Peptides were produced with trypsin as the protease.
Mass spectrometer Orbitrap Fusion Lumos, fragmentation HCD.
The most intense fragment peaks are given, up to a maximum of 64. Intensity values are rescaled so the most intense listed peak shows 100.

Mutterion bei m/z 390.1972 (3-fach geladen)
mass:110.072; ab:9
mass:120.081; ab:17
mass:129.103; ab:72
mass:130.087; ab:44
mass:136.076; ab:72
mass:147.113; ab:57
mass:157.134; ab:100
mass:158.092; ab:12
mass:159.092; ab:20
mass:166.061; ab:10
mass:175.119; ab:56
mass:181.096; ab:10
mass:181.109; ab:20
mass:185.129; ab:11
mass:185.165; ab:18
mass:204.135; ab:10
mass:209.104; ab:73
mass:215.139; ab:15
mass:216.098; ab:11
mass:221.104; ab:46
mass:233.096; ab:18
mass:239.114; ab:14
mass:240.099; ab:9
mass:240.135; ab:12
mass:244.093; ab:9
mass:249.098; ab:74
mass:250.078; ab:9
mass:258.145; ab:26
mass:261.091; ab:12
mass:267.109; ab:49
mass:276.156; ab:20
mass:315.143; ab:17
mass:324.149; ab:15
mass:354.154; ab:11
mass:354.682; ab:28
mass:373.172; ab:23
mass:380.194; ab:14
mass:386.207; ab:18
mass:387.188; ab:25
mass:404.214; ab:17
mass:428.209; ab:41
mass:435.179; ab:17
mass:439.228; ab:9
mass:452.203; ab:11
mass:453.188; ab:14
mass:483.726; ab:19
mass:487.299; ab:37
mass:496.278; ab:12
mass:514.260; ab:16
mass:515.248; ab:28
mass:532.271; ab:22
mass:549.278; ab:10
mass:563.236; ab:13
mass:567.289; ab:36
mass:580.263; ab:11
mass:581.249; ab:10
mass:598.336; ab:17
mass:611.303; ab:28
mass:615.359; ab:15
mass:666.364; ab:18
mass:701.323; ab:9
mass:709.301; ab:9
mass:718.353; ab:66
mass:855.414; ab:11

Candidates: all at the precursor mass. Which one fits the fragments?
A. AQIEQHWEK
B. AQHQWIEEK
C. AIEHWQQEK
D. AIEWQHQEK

Best fit: C
Looking at matched b and y ions, we get 3 for A, 3 for B, 9 for C and 7 for D.

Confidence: very strong
Annotation: 157.134 a2, 129.103 y1-H2O, 718.353 y5, 147.113 y1, 130.087 y1-NH3, 428.209 y6^2, 515.248 y4-NH3, 258.145 y2-H2O, 387.188 y3-NH3, 532.271 y4, 159.092 Imm-W, 276.156 y2, 483.726 y7-H2O^2, 386.207 y3-H2O, 404.214 y3, 435.179 internal-EHW-H2O, 514.260 y4-H2O, 453.188 internal-EHW, 380.194 internal-IEH, 185.129 b2, 855.414 y6, 452.203 internal-HWQ, 580.263 internal-HWQQ, 581.249 internal-EHWQ, 549.278 y8^2, 110.072 Imm-H, 701.323 y5-NH3